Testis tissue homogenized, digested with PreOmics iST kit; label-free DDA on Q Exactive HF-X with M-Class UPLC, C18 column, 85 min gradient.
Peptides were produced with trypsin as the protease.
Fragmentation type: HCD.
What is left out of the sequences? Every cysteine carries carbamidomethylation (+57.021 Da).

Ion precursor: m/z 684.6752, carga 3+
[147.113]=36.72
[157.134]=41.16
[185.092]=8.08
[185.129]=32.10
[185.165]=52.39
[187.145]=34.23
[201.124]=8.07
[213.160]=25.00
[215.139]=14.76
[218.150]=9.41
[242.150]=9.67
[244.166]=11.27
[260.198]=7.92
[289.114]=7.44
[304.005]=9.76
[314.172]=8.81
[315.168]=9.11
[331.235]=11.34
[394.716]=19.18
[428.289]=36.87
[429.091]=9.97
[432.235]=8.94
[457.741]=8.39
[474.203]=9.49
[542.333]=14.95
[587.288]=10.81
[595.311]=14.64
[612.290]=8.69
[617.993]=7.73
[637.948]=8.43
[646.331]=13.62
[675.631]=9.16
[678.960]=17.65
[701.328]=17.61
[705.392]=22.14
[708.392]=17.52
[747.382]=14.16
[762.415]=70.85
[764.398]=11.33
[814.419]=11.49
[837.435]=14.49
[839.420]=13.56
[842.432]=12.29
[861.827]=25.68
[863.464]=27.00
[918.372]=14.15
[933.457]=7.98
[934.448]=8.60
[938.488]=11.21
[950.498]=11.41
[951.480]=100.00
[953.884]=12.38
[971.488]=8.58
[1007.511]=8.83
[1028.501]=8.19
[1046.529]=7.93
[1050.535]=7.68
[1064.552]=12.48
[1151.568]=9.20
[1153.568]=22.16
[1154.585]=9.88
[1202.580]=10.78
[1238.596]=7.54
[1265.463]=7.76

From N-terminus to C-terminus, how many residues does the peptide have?
It has 21 residues.

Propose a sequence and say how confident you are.
ALECLGGISSGGSTGYNPALK (98%)

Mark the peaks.
762.42 is y7; 157.13 is a2; 428.29 is y4; 147.11 is y1; 185.13 is b2; 863.46 is y8; 705.39 is y6; 701.33 is b7; 542.33 is y5; 1064.55 is y11; 814.42 is b8; 950.50 is y9; 331.24 is y3; 587.29 is b5; 474.20 is b4; 1151.57 is y12; 315.17 is int(GGIS); 432.24 is y8²⁺; 1007.51 is y10; 314.17 is b3; 934.45 is y19²⁺; 201.12 is int(IS); 1046.53 is y11-H2O; 260.20 is y2; 1238.60 is y13; 289.11 is int(SSGG)

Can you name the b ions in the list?
b2, b3, b4, b5, b7 and b8.

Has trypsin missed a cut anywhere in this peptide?
None.